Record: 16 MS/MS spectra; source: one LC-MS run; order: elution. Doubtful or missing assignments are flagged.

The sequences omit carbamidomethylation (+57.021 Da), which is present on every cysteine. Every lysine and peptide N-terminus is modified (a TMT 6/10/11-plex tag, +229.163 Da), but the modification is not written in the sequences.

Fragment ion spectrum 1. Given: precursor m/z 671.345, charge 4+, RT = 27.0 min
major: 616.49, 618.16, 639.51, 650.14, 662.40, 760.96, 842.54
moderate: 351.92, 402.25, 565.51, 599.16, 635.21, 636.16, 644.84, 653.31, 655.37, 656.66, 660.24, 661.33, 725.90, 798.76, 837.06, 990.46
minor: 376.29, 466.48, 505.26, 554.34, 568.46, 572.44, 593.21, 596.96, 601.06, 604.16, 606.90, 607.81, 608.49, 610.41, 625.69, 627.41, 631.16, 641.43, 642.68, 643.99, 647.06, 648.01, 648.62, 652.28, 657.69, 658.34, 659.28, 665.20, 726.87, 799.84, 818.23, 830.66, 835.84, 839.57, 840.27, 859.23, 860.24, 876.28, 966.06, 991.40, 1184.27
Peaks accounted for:
* 402.25 = y3
* 859.23 = y8
* 616.49 = y11^2
* 876.28 = y16^2
* 990.46 = y18^2
* 351.92 = b2^2
* 466.48 = b4^2
* 568.46 = b6^2
* 596.96 = b7^2
* 725.90 = b9^2
* 658.34 = y6-NH3
* 565.51 = y15^3 or b11^3
Best candidate: KDTQGFGEESREPSTGDNIR at M+1
Conf.: 99%
Close rivals: none
PTMs: only the fixed ones; Protein's organism: Homo sapiens; Stretches of unproven order: K1-D2, T3-Q4, G5-F6, S10-E12, P13-D17, N18-R20

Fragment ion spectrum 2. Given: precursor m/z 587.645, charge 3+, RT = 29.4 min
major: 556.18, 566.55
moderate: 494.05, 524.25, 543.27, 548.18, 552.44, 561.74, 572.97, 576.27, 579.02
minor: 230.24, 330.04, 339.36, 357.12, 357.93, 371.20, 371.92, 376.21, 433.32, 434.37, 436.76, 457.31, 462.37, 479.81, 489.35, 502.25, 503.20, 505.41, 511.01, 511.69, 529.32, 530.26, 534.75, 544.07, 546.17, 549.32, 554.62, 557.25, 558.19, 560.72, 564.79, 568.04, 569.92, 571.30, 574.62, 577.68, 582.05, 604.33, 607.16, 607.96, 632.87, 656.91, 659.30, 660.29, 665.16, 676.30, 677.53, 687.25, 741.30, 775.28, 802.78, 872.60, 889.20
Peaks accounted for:
* 376.21 = y1
* 433.32 = y2
* 548.18 = y3
* 676.30 = y4
* 775.28 = y5
* 579.02 = y8^2
* 457.31 = b2
* 604.33 = b3
* 741.30 = b4
* 494.05 = b6^2
* 543.27 = b7^2
* 607.16 = b8^2
* 665.16 = b9^2
* 576.27 = a3
* 434.37 = y2 M+1
* 549.32 = y3 M+1
Best candidate: LNM[+15.9949]HMNVQN[+0.9840]GK
Conf.: 98%
Close rivals: none
PTMs: oxidation on M3 and deamidation on N9; Protein's organism: Homo sapiens; Stretches of unproven order: L1-N2, M5-N6

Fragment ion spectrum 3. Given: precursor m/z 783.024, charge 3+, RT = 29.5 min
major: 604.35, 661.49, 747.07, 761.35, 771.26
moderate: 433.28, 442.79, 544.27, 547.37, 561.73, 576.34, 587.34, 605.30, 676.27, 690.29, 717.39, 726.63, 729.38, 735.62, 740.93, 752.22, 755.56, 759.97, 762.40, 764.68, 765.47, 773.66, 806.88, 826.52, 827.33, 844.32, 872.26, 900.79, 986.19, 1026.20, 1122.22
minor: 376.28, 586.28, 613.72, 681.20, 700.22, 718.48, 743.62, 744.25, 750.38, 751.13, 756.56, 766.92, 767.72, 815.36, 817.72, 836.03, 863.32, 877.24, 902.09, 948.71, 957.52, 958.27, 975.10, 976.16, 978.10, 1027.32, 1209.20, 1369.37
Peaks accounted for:
* 376.28 = y1
* 433.28 = y2
* 547.37 = y3
* 604.35 = y4
* 717.39 = y5
* 613.72 = y9^2
* 752.22 = y11^2
* 544.27 = b3
* 844.32 = b6
* 561.73 = b8^2
* 1369.37 = b10
* 872.26 = b13^2
* 900.79 = b14^2
* 586.28 = y4-H2O
* 587.34 = y4-NH3
* 836.03 = y13-H2O^2
* 676.27 = b10-H2O^2
* 806.88 = b12-H2O^2
* 863.32 = b13-H2O^2
* 718.48 = y5 M+1
Best candidate: QGEN[+0.9840]GQMM[+15.9949]SCTCLGNGK
Conf.: 80%
Close rivals: QGEN[+0.9840]GQM[+15.9949]MSCTCLGNGK (15%)
Protein's organism: Homo sapiens

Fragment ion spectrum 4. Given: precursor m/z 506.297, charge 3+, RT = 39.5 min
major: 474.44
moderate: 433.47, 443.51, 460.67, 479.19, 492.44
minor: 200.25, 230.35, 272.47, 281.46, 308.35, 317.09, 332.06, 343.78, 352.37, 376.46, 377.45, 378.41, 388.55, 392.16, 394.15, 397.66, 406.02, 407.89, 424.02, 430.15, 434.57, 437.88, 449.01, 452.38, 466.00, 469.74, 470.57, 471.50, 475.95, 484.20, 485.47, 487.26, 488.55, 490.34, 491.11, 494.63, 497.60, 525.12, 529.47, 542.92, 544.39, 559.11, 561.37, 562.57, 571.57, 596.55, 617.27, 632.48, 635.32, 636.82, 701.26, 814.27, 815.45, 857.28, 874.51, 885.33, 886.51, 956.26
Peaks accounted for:
* 376.46 = y1
* 433.47 = y2
* 561.37 = y3
* 632.48 = y4
* 814.27 = b6
* 407.89 = b6^2
* 885.33 = b7
* 443.51 = b7^2
* 479.19 = b8^2
* 542.92 = b9^2
* 571.57 = b10^2
* 434.57 = y2 M+1
* 562.57 = y3 M+1
* 815.45 = b6 M+1
* 886.51 = b7 M+1
Best candidate: AEVN[+0.9840]GLAAQGK
Conf.: 75%
Close rivals: none

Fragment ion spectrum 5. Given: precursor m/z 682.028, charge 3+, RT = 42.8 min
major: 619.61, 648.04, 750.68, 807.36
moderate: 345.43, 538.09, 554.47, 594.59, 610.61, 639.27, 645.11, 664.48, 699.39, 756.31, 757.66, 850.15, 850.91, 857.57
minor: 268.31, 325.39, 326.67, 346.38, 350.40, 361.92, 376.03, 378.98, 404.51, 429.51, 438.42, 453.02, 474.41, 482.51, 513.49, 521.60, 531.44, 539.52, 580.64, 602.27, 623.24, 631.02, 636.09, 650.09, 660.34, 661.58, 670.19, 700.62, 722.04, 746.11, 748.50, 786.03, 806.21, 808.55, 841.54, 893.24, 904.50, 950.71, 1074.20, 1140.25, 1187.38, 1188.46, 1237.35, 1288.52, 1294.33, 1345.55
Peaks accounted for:
* 345.43 = y3
* 474.41 = y4
* 531.44 = y5
* 699.39 = y7
* 350.40 = y7^2
* 756.31 = y8
* 378.98 = y8^2
* 857.57 = y9
* 429.51 = y9^2
* 619.61 = y13^2
* 648.04 = y14^2
* 746.11 = y16^2
* 554.47 = b4
* 750.68 = b6
* 807.36 = b7
* 404.51 = b7^2
* 904.50 = b8
* 538.09 = b10^2
* 594.59 = b11^2
* 645.11 = b12^2
* 722.04 = b14^2
* 757.66 = b15^2
* 786.03 = b16^2
* 610.61 = y13-H2O^2
* 636.09 = b12-H2O^2
* 664.48 = b13-H2O^2
* 841.54 = b17-H2O^2
* 639.27 = y14-H2O^2 or y14-NH3^2
* 808.55 = b7 M+1
Best candidate: GPP[+15.9949]GPVGPP[+15.9949]GLTGPAGEP[+15.9949]GR
Conf.: 70%
Close rivals: none

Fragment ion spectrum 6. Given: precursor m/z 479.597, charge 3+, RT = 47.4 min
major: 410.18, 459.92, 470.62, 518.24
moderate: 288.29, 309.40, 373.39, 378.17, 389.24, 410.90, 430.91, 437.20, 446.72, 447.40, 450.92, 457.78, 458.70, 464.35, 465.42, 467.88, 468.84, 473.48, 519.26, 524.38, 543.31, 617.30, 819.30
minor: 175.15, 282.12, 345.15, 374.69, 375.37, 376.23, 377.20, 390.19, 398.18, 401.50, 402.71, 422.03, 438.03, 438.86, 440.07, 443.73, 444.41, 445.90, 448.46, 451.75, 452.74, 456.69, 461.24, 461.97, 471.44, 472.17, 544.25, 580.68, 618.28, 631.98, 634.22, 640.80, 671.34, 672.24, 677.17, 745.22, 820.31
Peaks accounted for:
* 175.15 = y1
* 389.24 = y3
* 518.24 = y4
* 617.30 = y5
* 309.40 = y5^2
* 634.22 = b3
* 819.30 = b5
* 410.18 = b5^2
* 459.92 = b6^2
* 524.38 = b7^2
* 580.68 = b8^2
* 450.92 = b6-H2O^2
* 473.48 = p-H2O^3
* 519.26 = y4 M+1
* 618.28 = y5 M+1
* 820.31 = b5 M+1
Best candidate: FQENAVEITR at M+1
Conf.: 99%
Close rivals: none
PTMs: only the fixed ones; Protein's organism: Homo sapiens; Stretches of unproven order: F1-E3, N4-A5

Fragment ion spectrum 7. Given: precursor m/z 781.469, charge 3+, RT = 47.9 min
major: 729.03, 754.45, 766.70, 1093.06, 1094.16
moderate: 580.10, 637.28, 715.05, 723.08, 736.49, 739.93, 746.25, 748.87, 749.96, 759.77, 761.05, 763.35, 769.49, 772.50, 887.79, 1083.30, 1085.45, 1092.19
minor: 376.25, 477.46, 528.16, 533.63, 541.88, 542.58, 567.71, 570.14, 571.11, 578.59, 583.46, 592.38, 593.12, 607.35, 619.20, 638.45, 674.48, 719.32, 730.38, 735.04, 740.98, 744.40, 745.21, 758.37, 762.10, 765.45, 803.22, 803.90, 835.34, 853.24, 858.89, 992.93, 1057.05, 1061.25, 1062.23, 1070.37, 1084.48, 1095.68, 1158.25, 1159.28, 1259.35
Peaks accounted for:
* 376.25 = y1
* 637.28 = y3
* 736.49 = y4
* 835.34 = y5
* 580.10 = y8^2
* 541.88 = b5^2
* 592.38 = b6^2
* 754.45 = b9^2
* 803.90 = b10^2
* 853.24 = b11^2
* 719.32 = y4-NH3
* 477.46 = y2 or b4^2
* 638.45 = y3 M+1
Best candidate: KRPLETPPEVVCTK at M+1
Conf.: 99%
Close rivals: none
PTMs: only the fixed ones; Protein's organism: Homo sapiens; Stretches of unproven order: K1-E5, P7-E9, C12-T13

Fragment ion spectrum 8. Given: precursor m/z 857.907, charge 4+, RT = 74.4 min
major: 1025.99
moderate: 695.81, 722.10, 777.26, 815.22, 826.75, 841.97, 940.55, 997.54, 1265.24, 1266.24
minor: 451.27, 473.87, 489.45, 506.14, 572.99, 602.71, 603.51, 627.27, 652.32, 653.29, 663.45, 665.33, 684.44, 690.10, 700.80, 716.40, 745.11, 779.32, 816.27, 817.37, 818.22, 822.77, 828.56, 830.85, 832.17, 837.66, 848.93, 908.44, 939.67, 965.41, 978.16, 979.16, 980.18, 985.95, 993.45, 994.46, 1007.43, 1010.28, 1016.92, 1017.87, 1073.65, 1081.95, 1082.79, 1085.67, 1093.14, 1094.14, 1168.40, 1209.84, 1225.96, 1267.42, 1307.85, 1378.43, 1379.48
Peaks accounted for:
* 1010.28 = y6
* 602.71 = y8^2
* 777.26 = y11^2
* 1025.99 = y15^2
* 1081.95 = y16^2
* 1168.40 = y18^2
* 1225.96 = y19^2
* 652.32 = b3
* 815.22 = b4
* 978.16 = b5
* 1265.24 = b8
* 1378.43 = b9
* 1209.84 = b18^2
* 993.45 = y6-NH3
* 653.29 = b3 M+1
* 816.27 = b4 M+1
* 979.16 = b5 M+1
* 1266.24 = b8 M+1
* 1379.48 = b9 M+1
Best candidate: VCYYYDGDIGNYYYGQGHPM[+15.9949]KPHR at M+1
Conf.: 45%
Close rivals: VCYYYDGDIGNYYYGQ[+0.9840]GHPM[+15.9949]KPHR (30%); VCYYYDGDIGN[+0.9840]YYYGQGHPM[+15.9949]KPHR (10%); VCYYYDGDIGNYYYGQGHP[+15.9949]MKPHR at M+1 (10%)
Protein's organism: Homo sapiens

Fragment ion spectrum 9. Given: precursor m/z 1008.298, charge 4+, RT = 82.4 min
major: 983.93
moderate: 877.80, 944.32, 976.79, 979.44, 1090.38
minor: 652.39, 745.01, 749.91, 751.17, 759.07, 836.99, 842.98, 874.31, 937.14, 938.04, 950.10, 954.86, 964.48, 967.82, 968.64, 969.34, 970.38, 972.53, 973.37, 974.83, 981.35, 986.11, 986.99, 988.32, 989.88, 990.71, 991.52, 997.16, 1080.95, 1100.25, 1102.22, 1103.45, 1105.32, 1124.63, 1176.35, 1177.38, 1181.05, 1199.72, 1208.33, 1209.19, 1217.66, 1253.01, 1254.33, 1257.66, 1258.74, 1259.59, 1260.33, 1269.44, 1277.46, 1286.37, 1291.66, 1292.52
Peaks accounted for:
* 1176.35 = y6
* 990.71 = y14^2
* 1090.38 = y16^2
* 1257.66 = y19^2
* 745.01 = b5
* 1102.22 = b8
* 759.07 = b10^2
* 842.98 = b12^2
* 1124.63 = y17-H3PO4^2
* 1208.33 = y19-H3PO4^2
* 944.32 = y21-H3PO4^3
* 877.80 = b13-H3PO4^2
* 976.79 = y21^3 or b15-H3PO4^2
* 983.93 = p-H3PO4^4
* 1177.38 = y6 M+1
Best candidate: STAQQELDGKPAS[+79.9663]PTPVIVASHTANKEEK
Conf.: 55%
Close rivals: STAQQELDGKPASPT[+79.9663]PVIVASHTANKEEK (30%)
Protein's organism: Homo sapiens

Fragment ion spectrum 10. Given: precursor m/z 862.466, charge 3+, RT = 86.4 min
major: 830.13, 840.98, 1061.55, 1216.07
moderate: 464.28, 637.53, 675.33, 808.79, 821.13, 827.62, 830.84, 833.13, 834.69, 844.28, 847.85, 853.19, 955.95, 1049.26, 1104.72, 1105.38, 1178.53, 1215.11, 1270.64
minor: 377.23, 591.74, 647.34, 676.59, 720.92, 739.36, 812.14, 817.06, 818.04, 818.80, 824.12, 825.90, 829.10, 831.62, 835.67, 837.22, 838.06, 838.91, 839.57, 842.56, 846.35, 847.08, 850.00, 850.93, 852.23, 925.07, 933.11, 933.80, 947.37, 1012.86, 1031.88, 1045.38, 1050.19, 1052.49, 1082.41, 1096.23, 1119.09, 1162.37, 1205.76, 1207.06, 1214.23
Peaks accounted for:
* 1049.26 = y9
* 955.95 = y17^2
* 1012.86 = y18^2
* 1061.55 = y19^2
* 1105.38 = y20^2
* 377.23 = b1
* 464.28 = b2
* 675.33 = b4
* 1119.09 = b18^2
* 1096.23 = y20-H2O^2
* 647.34 = a4
* 1050.19 = y9 M+1
Best candidate: FSPNPPQQGAVR[+28.0313]PQTLNFSSR
Conf.: 80%
Close rivals: none

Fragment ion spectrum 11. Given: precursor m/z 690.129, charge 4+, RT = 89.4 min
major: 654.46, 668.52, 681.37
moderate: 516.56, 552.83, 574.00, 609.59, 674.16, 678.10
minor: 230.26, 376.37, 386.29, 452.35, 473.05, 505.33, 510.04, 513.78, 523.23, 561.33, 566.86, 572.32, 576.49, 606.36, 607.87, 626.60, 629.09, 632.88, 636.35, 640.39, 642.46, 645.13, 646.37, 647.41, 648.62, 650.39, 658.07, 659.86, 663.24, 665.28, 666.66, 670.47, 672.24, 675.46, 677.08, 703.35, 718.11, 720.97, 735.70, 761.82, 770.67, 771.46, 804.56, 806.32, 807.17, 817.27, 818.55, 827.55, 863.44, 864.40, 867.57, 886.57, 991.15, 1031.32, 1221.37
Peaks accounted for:
* 376.37 = y1
* 473.05 = y4^2
* 516.56 = y5^2
* 574.00 = y6^2
* 678.10 = y8^2
* 735.70 = y9^2
* 827.55 = y11^2
* 505.33 = b2
* 606.36 = b3
* 703.35 = b4
* 863.44 = b5
* 552.83 = b7^2
* 645.13 = b9^2
* 806.32 = b12^2
* 864.40 = b13^2
* 818.55 = y11-H2O^2
* 675.46 = a4
* 609.59 = y7^2 or b8^2
* 770.67 = b11^2 or y10^2
Best candidate: QFTPCQLLADHAN[+0.9840]SPNKK
Conf.: 95%
Close rivals: none
PTMs: deamidation on N13; Protein's organism: Homo sapiens; Stretches of unproven order: Q1-F2, Q6-L7, L8-A9, H11-A12, P15-K17

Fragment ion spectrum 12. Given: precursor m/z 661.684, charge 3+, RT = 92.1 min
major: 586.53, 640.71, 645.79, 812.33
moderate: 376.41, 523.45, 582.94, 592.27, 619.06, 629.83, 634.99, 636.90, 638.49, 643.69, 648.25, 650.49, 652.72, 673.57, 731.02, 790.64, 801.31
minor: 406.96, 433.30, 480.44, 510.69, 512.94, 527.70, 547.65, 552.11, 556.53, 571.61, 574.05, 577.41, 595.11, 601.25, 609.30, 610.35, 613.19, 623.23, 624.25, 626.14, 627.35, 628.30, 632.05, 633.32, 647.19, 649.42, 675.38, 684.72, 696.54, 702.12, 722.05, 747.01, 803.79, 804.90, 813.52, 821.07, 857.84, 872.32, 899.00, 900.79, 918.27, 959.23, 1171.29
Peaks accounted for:
* 376.41 = y1
* 523.45 = y2
* 638.49 = y3
* 586.53 = y8^2
* 650.49 = y9^2
* 406.96 = b5^2
* 512.94 = b7^2
* 556.53 = b8^2
* 592.27 = b9^2
* 673.57 = b10^2
* 731.02 = b11^2
* 577.41 = y8-H2O^2
* 582.94 = b9-H2O^2
* 722.05 = b11-H2O^2
Best candidate: HLFGQPN[+0.9840]SAYDFK
Conf.: 95%
Close rivals: none
PTMs: deamidation on N7; Protein's organism: Homo sapiens; Stretches of unproven order: H1-G4, P6-N7

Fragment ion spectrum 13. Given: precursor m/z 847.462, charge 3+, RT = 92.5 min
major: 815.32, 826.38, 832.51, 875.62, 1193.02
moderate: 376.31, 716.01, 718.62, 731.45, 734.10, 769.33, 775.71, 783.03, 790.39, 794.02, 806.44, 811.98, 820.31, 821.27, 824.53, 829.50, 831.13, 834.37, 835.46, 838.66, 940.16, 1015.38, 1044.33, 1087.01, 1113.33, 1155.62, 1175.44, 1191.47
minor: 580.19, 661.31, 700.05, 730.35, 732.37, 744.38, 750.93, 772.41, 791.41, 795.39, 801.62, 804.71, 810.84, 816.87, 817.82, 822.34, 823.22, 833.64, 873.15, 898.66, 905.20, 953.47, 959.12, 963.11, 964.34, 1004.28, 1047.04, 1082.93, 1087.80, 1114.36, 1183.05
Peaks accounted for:
* 376.31 = y1
* 661.31 = y4
* 790.39 = y5
* 734.10 = y9^2
* 834.37 = y11^2
* 898.66 = y12^2
* 963.11 = y13^2
* 1087.01 = y15^2
* 716.01 = b8^2
* 875.62 = b11^2
* 940.16 = b12^2
* 1047.04 = b14^2
* 1082.93 = b15^2
* 744.38 = b4 or b9^2
* 791.41 = y5 M+1
Best candidate: HTFEEAEKGFDETLAK at M+1
Conf.: 99%
Close rivals: none
PTMs: only the fixed ones; Protein's organism: Homo sapiens; Stretches of unproven order: T2-F3, A6-E7, G9-D11, T13-L14

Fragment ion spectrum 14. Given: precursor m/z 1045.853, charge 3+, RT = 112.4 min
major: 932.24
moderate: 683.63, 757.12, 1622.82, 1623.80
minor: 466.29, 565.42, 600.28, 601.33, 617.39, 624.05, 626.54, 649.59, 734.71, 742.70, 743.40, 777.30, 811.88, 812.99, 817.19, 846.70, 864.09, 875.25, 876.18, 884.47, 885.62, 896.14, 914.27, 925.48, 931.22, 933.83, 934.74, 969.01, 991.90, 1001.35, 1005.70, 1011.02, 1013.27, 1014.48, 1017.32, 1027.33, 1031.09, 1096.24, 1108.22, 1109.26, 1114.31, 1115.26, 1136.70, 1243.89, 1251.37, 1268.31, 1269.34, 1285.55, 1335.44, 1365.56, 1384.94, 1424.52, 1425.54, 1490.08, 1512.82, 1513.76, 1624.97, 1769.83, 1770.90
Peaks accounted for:
* 777.30 = y9
* 864.09 = y10
* 1108.22 = y12
* 1268.31 = y13
* 1424.52 = y15
* 811.88 = y17^2
* 1013.27 = b7
* 1114.31 = b8
* 1365.56 = b10
* 757.12 = b11^2
* 933.83 = b15^2
* 1014.48 = b16^2
* 1109.26 = y12 M+1
* 1115.26 = b8 M+1
* 1269.34 = y13 M+1
* 1425.54 = y15 M+1
Best candidate: HVVFTAETHNFPTGVCPFSGATTGTGGR at M+1
Conf.: 98%
Close rivals: none
PTMs: only the fixed ones; Protein's organism: Homo sapiens; Stretches of unproven order: H1-E7, H9-N10, P12-T13, G14-V15, P17-F18, G20-R28

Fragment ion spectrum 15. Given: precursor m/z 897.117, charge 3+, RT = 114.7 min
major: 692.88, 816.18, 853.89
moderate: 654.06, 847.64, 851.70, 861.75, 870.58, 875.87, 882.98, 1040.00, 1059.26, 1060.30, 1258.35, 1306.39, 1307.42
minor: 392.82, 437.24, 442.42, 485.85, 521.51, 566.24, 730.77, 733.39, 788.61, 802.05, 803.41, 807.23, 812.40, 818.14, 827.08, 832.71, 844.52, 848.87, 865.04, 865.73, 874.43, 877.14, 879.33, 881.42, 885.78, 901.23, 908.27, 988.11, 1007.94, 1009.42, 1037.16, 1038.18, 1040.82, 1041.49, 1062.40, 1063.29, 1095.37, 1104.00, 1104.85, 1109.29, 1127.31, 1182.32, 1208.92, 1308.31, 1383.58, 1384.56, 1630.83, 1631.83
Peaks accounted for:
* 437.24 = y3
* 566.24 = y4
* 908.27 = y7
* 1037.16 = y8
* 1306.39 = y11
* 654.06 = y11^2
* 1630.83 = y14
* 816.18 = y14^2
* 851.70 = y15^2
* 988.11 = y18^2
* 802.05 = b6
* 901.23 = b7
* 1059.26 = b9
* 1383.58 = b12
* 827.08 = b15^2
* 1062.40 = b19^2
* 1127.31 = b20^2
* 1258.35 = b22^2
* 885.78 = y16-H2O^2
* 1041.49 = b9-H2O
* 1060.30 = b9 M+1
* 1307.42 = y11 M+1
* 1384.56 = b12 M+1
* 1631.83 = y14 M+1
Best candidate: SPPM[+15.9949]GSVSAPNLPTAEDNLEYVR
Conf.: 70%
Close rivals: SPP[+15.9949]MGSVSAPNLPTAEDNLEYVR (10%); SP[+15.9949]PMGSVSAPNLPTAEDNLEYVR (10%)
Protein's organism: Homo sapiens

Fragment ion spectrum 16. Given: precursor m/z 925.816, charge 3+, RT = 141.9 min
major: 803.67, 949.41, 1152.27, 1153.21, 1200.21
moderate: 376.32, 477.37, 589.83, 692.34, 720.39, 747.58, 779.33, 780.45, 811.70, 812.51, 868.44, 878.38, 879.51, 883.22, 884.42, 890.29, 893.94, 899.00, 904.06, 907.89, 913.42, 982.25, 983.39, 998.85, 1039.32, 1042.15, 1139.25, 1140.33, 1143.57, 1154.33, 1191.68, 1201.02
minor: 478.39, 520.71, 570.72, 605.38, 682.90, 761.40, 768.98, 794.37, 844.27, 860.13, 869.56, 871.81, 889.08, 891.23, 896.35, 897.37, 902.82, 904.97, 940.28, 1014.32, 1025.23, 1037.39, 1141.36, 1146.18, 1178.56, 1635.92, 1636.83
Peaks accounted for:
* 376.32 = y1
* 477.37 = y2
* 605.38 = y3
* 692.34 = y4
* 779.33 = y5
* 878.38 = y6
* 1025.23 = y7
* 1140.33 = y8
* 570.72 = y8^2
* 812.51 = y13^2
* 883.22 = b6
* 982.25 = b7
* 1039.32 = b8
* 768.98 = b13^2
* 1635.92 = b14
* 949.41 = b16^2
* 998.85 = b17^2
* 1200.21 = b21^2
* 761.40 = y5-H2O
* 1191.68 = b21-H2O^2
* 720.39 = y11^2 or b5
* 478.39 = y2 M+1
* 780.45 = y5 M+1
* 879.51 = y6 M+1
* 983.39 = b7 M+1
* 1141.36 = y8 M+1
* 1636.83 = b14 M+1
Best candidate: NYGGVYVGLPSEAVN[+0.9840]M[+15.9949]VSSQTK
Conf.: 85%
Close rivals: N[+0.9840]YGGVYVGLPSEAVNM[+15.9949]VSSQTK (5%)
PTMs: deamidation on N15 and oxidation on M16; Protein's organism: Homo sapiens; Stretches of unproven order: N1-Y6, P10-A13

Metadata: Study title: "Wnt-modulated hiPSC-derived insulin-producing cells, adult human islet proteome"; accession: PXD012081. The sample was obtained from Homo sapiens. The sample: run type: fraction series; material: hiPSC-derived pancreatic endocrine cells and adult pancreatic islets (mixed in TMT pool); extract: basic pH reversed-phase peptide fraction. Proteolysis was carried out with trypsin. Note that the data were acquired on Orbitrap Fusion with CID fragmentation. Fragments were measured at unit resolution, so match them within 0.5 m/z.